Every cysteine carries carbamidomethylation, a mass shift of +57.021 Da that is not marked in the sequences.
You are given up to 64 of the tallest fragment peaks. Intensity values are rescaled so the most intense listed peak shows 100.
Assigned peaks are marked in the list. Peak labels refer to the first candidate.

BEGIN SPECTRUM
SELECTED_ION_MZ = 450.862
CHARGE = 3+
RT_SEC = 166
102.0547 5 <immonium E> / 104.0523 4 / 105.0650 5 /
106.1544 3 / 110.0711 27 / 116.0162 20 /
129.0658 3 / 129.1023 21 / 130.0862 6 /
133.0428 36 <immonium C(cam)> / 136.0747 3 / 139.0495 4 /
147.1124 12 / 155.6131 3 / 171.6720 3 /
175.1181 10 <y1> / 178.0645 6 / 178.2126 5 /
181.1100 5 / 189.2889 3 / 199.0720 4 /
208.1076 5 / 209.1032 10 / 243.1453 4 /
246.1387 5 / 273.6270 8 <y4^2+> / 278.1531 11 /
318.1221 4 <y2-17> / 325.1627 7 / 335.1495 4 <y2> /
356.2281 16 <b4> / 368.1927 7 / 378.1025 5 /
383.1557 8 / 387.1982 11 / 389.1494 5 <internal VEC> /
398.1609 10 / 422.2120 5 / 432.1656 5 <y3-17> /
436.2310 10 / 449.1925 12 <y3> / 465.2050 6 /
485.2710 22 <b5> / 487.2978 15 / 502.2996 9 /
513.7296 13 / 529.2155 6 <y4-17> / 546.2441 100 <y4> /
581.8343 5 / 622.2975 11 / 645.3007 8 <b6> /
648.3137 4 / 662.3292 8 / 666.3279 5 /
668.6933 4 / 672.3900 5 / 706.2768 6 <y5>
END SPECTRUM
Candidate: KGAVECCPNCR
Posterior probability: 99%
Modified residues: only the fixed ones | Chemical formula: C51H87N19O18S3 | Theoretical neutral mass: 1349.5639 Da | Share of listed intensity explained: 44% | Residues whose order the peaks leave open: K1-V4

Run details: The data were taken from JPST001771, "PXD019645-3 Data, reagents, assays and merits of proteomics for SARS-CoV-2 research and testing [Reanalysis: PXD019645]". Sample details: material: cells. The enzyme used for digestion was trypsin. The mass spectrometer was Orbitrap Fusion Lumos.